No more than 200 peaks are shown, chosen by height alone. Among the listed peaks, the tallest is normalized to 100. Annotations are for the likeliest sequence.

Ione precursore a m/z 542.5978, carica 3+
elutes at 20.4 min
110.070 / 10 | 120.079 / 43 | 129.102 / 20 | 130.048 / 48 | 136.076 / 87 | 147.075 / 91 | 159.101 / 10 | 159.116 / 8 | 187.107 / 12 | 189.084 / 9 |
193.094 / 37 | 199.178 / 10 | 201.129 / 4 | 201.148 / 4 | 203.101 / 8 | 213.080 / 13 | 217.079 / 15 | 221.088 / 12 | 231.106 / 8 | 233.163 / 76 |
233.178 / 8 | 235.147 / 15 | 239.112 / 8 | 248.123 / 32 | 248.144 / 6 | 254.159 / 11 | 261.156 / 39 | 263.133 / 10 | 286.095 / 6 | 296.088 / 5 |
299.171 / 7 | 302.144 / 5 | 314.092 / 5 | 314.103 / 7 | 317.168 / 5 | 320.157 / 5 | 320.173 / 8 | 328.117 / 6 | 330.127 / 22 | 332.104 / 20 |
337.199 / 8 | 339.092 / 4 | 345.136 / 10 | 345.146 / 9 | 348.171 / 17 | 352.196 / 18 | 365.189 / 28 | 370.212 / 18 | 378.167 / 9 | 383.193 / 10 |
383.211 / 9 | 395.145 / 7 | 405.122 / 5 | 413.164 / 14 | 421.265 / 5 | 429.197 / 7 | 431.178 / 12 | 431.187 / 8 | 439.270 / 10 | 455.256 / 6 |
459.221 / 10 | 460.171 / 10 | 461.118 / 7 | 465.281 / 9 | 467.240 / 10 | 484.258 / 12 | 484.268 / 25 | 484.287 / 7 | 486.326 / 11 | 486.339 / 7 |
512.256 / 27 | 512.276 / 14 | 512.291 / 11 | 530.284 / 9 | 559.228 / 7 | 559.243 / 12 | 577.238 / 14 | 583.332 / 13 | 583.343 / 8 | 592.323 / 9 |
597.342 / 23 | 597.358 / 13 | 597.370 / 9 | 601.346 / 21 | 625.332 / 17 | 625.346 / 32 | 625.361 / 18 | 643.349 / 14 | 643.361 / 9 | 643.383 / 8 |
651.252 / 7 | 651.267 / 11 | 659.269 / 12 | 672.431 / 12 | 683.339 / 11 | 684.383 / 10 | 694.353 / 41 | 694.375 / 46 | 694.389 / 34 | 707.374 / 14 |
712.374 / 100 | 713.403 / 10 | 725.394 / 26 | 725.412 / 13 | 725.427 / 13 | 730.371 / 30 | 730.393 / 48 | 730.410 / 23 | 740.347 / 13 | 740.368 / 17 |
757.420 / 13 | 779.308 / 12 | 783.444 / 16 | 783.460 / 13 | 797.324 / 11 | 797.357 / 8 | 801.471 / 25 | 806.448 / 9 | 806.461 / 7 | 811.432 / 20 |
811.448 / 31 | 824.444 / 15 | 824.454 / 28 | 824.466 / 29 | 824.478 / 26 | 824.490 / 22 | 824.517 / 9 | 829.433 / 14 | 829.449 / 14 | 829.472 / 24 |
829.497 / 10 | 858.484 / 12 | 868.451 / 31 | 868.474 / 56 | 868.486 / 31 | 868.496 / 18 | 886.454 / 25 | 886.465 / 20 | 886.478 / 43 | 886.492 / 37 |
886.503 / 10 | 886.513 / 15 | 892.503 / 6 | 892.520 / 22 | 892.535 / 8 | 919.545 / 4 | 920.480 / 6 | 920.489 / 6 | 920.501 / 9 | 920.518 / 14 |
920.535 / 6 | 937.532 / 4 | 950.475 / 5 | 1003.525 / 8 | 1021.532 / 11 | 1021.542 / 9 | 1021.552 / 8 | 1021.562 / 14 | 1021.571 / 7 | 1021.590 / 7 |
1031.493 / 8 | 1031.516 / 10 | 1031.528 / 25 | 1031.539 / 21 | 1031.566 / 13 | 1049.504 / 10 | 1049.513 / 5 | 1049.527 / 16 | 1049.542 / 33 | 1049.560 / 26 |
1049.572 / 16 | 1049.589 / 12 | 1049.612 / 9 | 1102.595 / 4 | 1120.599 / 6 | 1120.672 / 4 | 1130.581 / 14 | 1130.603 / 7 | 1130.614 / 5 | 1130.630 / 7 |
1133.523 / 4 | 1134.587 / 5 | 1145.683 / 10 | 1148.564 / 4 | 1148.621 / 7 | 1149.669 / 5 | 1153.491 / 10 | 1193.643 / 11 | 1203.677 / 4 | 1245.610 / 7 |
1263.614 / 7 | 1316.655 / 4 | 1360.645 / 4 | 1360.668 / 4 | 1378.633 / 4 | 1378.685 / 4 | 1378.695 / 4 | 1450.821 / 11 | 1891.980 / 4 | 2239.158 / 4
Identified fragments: 120.079 is imm. F, 130.048 is y1-NH3+, 136.076 is imm. Y, 147.075 is y1+, 248.123 is y2+, 320.157 is int(VGY), 330.127 is int(VDD), 332.104 is int(DDT), 345.136 is y3-H2O+, 365.189 is b3-H2O+, 460.171 is y4-H2O+, 512.256 is b4-H2O+, 559.243 is y5-H2O+, 577.238 is y5+, 601.346 is int(PRFIS), 625.346 is b5-H2O+, 643.349 is b5+, 712.374 is b6-H2O+, 730.393 is b6+, 740.368 is b13++, 779.308 is y7-H2O+, 797.324 is y7+, 811.448 is b7-H2O+, 829.449 is b7+, 868.474 is b8-H2O+, 886.478 is b8+, 1021.542 is a9+, 1031.528 is b9-H2O+, 1049.542 is b9+, 1130.581 is b10-H2O+, 1148.621 is b10+, 1245.610 is b11-H2O+, 1263.614 is b11+, 1360.645 is b12-H2O+, 1378.633 is b12+
Ranked matches:
1) EPRFISVGYVDDTQ (high, 99%)
Modified residues: none
Calculated mass: 1624.7733 Da
Error: -1.1 ppm
Backbone bonds with an ion: 9 of 13
Observed mass: 1624.772 Da

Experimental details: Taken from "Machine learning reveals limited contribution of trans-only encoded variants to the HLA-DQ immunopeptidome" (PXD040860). Sample species: Homo sapiens. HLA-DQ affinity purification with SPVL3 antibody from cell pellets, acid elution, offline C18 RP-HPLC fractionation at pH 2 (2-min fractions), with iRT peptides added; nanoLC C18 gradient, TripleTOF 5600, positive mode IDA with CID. Sample conditions: run type: fraction series; strain: IHW09004; material: HLA-homozygous B lymphoblastoid cells; medium: RPMI with 15% fetal bovine serum and sodium pyruvate; extract: HLA-DQ-bound peptides (SPVL3 antibody affinity eluate); fraction: RP-HPLC fraction 22. Keep in mind that nobody digested this sample with a protease before measuring it. MS instrument: TripleTOF 5600.